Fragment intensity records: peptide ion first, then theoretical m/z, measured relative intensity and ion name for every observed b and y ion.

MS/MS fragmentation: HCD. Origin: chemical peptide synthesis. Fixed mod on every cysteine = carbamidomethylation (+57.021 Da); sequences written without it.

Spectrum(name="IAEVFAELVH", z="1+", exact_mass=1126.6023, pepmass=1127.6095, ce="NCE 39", x=[156.077,185.128,255.145,314.171,368.229,413.239,497.272,560.308,568.309,631.345,715.377,760.388], I=[99.0,63.0,26.0,100.0,11.0,19.0,6.0,9.0,3.0,6.0,2.0,4.0], annotation=["y1+","b2+","y2+","b3+","y3+","b4+","y4+","b5+","y5+","b6+","y6+","b7+"])

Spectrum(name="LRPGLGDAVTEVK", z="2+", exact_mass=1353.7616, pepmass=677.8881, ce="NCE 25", x=[147.113,246.181,270.192,1085.584,1109.595,1208.663], I=[33.3,100.0,33.3,33.3,100.0,33.3], annotation=["y1+","y2+","b2+","y11+","b11+","b12+"])

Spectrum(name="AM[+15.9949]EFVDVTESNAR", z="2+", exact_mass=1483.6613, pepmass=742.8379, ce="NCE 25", x=[175.119,219.080,246.156,348.122,360.199,447.231,495.191,576.274,594.259,633.802,677.321,707.319,709.286,776.390,808.355,891.417,909.402,990.485,1137.553,1266.596], I=[4.0,59.0,4.0,54.0,5.0,20.0,43.0,18.0,25.0,3.0,72.0,6.0,13.0,28.0,10.0,100.0,2.0,54.0,29.0,41.0], annotation=["y1+","b2+","y2+","b3+","y3+","y4+","b4+","y5+","b5+","y11++","y6+","y12++","b6+","y7+","b7+","y8+","b8+","y9+","y10+","y11+"])

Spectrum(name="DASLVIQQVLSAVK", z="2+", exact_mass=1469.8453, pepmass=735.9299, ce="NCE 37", x=[147.113,187.071,246.181,274.103,317.218,387.187,404.250,517.334,744.461,872.520,985.604,1084.672], I=[76.2,63.5,41.3,95.2,27.0,57.1,46.0,49.2,34.9,28.6,100.0,28.6], annotation=["y1+","b2+","y2+","b3+","y3+","b4+","y4+","y5+","y7+","y8+","y9+","y10+"])

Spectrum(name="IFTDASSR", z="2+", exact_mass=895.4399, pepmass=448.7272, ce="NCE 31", x=[175.119,261.160,349.183,420.220,535.247,636.295,783.363], I=[5.0,13.0,5.0,42.0,20.0,100.0,36.0], annotation=["y1+","b2+","y3+","y4+","y5+","y6+","y7+"])

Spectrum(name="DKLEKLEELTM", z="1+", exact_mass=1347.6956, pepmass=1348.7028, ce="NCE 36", x=[244.129,251.106,357.213,486.256,614.351,727.435,856.477,863.454,985.520,1098.604,1199.652], I=[46.1,5.1,64.1,100.0,94.9,70.5,57.7,17.9,38.5,25.6,6.4], annotation=["b2+","y2+","b3+","b4+","b5+","b6+","b7+","y7+","b8+","b9+","b10+"])

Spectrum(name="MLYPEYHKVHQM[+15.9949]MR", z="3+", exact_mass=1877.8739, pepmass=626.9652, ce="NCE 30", x=[175.119,227.101,245.132,359.660,408.195,409.194,453.195,473.241,541.771,581.253,623.303,687.824,718.312,736.350,817.381,817.882,874.424,945.476,1082.535], I=[6.0,8.0,47.0,2.0,5.0,2.0,2.0,2.0,8.0,7.0,15.0,9.0,13.0,100.0,11.0,43.0,8.0,5.0,3.0], annotation=["y1+","y3++","b2+","y5++","b3+","y6++","y3+","y7++","y8++","y4+","y9++","y10++","y5+","y11++","y6+","y12++","y13++","y7+","y8+"])

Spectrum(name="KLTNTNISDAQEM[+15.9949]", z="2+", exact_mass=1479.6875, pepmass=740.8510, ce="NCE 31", x=[166.053,295.096,343.234,423.154,457.277,494.192,494.259,529.777,558.325,609.218,658.328,672.367,696.250,785.452,809.335,872.484,987.511,1024.425,1058.548,1186.606,1315.649], I=[100.0,59.1,8.6,15.1,11.8,12.9,6.5,6.5,6.5,3.2,5.4,10.8,18.3,36.5,4.3,9.7,23.7,3.2,18.3,29.0,18.3], annotation=["y1+","y2+","b3+","y3+","b4+","y4+","b9++","b10++","b5+","y5+","b12++","b6+","y6+","b7+","y7+","b8+","b9+","y9+","b10+","b11+","b12+"])

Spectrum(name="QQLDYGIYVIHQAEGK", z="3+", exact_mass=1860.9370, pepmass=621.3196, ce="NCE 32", x=[147.113,204.134,257.124,333.177,335.169,370.208,391.711,404.214,441.246,485.235,522.777,532.273,579.319,607.830,648.299,665.843,669.331,689.362,705.320,746.875,765.391,782.416,803.417,818.404,858.423,881.484,1044.547,1157.631,1214.653,1377.716,1492.743], I=[14.0,58.0,19.0,10.0,32.0,4.0,24.0,26.0,12.0,1.0,83.0,41.0,18.0,48.0,2.0,2.0,100.0,36.0,5.0,22.0,3.0,80.0,13.0,6.0,3.0,49.0,77.0,5.0,9.0,2.0,1.0], annotation=["y1+","y2+","b2+","y3+","y6++","b3+","y7++","y4+","y8++","b4+","y9++","y5+","y10++","y11++","b5+","b11++","y6+","y12++","b6+","y13++","b13++","y7+","y14++","b7+","b15++","y8+","y9+","y10+","y11+","y12+","y13+"])

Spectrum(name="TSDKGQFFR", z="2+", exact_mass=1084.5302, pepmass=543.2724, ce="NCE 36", x=[175.119,189.087,304.114,322.187,391.719,432.209,449.233,469.256,489.230,492.749,597.314,654.336,782.431,897.458,984.490], I=[14.0,8.0,1.0,7.0,18.0,1.0,10.0,13.0,2.0,15.0,12.0,100.0,26.0,23.0,5.0], annotation=["y1+","b2+","b3+","y2+","y6++","b4+","y7++","y3+","b5+","y8++","y4+","y5+","y6+","y7+","y8+"])